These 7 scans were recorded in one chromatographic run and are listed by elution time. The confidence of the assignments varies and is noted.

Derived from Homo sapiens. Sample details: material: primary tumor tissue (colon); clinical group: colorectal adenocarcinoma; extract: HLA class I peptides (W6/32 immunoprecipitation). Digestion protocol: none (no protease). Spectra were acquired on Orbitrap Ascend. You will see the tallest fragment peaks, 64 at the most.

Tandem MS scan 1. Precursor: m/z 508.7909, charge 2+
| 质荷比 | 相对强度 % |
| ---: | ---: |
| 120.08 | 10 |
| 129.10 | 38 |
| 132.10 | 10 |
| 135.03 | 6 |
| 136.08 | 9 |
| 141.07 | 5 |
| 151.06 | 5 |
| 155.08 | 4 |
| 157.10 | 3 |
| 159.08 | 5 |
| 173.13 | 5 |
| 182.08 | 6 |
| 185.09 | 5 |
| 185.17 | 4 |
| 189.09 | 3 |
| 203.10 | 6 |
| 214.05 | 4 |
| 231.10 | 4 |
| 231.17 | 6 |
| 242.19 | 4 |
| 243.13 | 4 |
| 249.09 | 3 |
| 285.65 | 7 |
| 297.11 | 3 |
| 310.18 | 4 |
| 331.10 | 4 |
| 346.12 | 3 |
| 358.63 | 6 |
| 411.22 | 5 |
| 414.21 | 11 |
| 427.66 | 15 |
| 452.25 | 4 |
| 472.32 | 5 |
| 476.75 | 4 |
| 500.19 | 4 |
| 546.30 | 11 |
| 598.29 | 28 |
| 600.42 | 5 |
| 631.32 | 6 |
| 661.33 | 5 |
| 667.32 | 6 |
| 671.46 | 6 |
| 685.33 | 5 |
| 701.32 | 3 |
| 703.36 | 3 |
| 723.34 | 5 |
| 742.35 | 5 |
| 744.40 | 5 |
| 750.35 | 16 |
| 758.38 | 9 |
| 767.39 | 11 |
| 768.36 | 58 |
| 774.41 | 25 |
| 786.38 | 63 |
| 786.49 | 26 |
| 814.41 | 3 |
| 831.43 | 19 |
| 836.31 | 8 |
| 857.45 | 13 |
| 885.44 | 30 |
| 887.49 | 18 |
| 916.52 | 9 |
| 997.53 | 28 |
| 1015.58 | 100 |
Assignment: TEDAKARLL
Confidence: weak
Runners-up: TEDAKRLIA - very weak
Measured neutral mass: 1015.567 Da
Peak identities under the best match: y7 (786.49), y1 (132.10), y6 (671.46), a2 (203.10), y5 (600.42), y4 (472.32), b2 (231.10), b3 (346.12)

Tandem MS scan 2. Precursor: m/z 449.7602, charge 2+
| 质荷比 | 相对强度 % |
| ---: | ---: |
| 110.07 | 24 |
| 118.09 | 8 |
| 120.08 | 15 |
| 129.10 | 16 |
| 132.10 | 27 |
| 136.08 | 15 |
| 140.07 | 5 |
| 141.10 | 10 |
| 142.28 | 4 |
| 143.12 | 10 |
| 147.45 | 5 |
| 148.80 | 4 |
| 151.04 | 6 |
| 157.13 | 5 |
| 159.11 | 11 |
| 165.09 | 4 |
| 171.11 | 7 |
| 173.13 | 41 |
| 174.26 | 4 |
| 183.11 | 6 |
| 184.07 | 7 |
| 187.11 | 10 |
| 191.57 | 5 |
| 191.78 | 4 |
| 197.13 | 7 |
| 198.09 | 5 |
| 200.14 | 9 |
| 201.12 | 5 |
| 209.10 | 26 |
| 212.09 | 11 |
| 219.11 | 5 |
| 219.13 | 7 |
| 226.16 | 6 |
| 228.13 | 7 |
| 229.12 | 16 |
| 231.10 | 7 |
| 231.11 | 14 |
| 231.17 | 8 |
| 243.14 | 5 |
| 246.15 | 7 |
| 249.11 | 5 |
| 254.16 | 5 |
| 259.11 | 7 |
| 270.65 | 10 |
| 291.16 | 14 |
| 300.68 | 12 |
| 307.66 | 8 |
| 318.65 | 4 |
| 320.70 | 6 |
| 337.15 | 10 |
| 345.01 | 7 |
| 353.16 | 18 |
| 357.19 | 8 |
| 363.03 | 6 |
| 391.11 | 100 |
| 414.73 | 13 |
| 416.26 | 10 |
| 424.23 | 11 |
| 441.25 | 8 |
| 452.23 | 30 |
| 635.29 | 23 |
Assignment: no peptide assigned
Measured neutral mass: 897.506 Da

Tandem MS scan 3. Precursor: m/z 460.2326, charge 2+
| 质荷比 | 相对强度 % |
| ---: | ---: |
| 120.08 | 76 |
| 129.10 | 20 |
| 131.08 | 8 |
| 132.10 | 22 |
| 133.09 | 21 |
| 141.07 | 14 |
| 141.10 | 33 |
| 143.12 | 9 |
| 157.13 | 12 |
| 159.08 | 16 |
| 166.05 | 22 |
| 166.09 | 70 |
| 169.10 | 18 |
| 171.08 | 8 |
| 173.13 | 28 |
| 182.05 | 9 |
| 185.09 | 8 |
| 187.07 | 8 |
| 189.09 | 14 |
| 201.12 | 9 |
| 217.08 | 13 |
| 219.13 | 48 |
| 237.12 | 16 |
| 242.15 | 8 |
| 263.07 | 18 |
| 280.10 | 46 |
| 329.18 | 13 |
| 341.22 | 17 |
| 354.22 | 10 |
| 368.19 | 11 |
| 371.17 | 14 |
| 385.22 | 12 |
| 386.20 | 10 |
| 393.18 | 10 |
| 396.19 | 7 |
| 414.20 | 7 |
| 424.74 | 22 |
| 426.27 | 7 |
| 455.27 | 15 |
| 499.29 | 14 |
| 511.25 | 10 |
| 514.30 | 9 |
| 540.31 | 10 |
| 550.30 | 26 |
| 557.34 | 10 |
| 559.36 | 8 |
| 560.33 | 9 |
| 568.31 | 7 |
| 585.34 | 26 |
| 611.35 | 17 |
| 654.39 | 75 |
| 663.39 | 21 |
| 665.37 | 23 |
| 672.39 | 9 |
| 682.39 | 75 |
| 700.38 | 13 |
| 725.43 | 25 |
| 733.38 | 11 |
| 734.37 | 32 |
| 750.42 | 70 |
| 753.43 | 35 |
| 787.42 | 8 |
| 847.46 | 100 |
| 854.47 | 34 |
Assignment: GEGGIIINM(ox)
Confidence: strong
Precursor error: +2.8 ppm; Bond coverage: 5 of 8; Measured neutral mass: 918.451 Da; Residues the ladder does not order: G1-E2, G3-I5
Peak identities: y2 (280.10), y1 (166.05), y2-NH3 (263.07), a2 (159.08), y3-CH4SO (329.18), y3 (393.18), a5 (386.20), b2 (187.07), b5 (414.20), b5-H2O (396.19)
Likely interfering peptide: APSLKNAAF, charge 2, m/z 459.76; its peaks: y1 (166.09), b2 (169.10), y2 (237.12), y5 (550.30), b6 (611.35), y6 (663.39), b7 (682.39), y7 (750.42), b8 (753.43), y8 (847.46)

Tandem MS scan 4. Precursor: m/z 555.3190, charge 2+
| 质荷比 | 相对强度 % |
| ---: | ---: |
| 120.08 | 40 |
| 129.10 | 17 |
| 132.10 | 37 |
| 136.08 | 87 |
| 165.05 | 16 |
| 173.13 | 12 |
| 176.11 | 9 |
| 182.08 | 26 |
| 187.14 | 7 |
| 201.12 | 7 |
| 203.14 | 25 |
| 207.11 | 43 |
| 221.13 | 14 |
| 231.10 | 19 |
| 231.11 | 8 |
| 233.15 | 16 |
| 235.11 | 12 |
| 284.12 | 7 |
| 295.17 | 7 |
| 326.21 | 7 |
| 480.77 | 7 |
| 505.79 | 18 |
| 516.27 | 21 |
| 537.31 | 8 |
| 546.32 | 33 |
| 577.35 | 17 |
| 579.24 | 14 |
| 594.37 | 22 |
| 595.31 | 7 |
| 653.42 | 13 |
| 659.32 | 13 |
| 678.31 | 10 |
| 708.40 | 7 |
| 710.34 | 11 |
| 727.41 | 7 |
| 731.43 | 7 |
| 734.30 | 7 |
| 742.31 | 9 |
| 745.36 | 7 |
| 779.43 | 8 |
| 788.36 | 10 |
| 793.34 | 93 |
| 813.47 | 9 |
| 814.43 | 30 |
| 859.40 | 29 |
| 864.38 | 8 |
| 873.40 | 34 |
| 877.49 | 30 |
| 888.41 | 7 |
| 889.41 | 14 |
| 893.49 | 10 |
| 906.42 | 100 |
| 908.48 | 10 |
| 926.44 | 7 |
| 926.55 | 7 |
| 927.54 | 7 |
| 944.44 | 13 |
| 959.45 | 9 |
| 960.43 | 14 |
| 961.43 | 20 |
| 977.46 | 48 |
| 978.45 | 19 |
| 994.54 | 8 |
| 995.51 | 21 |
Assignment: no peptide assigned
Measured neutral mass: 1108.623 Da

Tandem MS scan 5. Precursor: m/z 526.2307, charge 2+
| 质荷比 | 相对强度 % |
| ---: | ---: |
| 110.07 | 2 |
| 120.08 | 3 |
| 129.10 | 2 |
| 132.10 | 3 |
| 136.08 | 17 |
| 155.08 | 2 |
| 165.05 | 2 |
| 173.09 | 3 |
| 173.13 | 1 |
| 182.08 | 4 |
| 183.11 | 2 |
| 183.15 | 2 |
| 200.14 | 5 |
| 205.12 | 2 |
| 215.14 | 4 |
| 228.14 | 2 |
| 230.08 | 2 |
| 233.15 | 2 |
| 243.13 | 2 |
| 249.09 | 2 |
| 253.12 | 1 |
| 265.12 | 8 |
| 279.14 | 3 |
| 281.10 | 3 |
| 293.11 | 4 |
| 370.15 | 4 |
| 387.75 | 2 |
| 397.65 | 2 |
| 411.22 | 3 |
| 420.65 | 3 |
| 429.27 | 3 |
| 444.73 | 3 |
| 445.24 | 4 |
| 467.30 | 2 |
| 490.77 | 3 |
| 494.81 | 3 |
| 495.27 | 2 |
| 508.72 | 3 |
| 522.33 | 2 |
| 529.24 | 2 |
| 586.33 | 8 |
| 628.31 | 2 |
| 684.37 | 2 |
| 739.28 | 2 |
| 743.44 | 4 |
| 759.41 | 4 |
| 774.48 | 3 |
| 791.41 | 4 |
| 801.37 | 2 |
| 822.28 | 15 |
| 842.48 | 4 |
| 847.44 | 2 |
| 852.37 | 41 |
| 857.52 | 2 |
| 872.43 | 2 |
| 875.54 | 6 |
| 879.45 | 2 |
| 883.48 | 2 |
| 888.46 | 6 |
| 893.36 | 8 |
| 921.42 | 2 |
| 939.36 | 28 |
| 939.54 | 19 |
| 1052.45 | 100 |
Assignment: no reliable match
Measured neutral mass: 1050.447 Da

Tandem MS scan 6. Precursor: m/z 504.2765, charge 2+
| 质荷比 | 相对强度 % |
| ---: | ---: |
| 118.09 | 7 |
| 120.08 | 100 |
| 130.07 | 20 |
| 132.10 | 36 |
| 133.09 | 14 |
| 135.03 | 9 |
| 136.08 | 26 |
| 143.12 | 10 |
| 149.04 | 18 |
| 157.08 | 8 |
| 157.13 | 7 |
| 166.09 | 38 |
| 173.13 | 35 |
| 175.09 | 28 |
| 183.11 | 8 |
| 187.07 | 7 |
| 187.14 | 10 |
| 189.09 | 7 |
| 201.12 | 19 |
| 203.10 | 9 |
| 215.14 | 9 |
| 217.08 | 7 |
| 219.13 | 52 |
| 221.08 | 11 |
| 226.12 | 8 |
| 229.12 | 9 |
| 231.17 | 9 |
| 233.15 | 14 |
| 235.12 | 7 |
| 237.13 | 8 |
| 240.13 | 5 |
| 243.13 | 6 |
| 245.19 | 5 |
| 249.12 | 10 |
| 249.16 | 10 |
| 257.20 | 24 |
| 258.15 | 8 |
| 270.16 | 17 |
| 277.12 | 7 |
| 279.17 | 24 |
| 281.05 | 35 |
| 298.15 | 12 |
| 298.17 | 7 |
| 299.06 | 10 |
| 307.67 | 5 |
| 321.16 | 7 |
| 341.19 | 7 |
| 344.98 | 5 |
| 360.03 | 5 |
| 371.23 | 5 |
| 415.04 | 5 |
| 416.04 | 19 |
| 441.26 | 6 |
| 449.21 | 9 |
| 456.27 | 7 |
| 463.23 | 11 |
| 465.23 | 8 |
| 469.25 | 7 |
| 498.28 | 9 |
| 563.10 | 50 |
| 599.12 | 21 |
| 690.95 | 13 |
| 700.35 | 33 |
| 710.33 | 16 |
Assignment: no peptide assigned
Measured neutral mass: 1006.538 Da

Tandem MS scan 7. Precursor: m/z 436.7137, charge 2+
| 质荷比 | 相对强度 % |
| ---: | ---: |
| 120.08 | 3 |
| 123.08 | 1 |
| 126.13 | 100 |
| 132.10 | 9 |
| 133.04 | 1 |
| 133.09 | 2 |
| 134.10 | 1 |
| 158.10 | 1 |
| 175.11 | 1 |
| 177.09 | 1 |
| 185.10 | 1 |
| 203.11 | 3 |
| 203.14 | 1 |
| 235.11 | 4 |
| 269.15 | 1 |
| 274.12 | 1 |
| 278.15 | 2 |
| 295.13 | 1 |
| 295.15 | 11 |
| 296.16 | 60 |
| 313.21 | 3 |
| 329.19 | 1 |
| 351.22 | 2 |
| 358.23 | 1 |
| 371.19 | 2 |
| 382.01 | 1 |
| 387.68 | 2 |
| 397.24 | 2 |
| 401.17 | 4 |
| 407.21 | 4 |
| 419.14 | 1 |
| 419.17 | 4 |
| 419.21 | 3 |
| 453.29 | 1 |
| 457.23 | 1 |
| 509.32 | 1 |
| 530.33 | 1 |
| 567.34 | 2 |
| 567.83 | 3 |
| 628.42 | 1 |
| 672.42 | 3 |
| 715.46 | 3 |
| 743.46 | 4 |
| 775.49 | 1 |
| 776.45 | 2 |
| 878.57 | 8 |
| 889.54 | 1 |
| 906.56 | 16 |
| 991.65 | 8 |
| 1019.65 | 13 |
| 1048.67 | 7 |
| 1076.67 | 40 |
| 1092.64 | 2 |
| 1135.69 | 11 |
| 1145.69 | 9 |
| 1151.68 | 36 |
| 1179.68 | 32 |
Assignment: none found
Measured neutral mass: 871.413 Da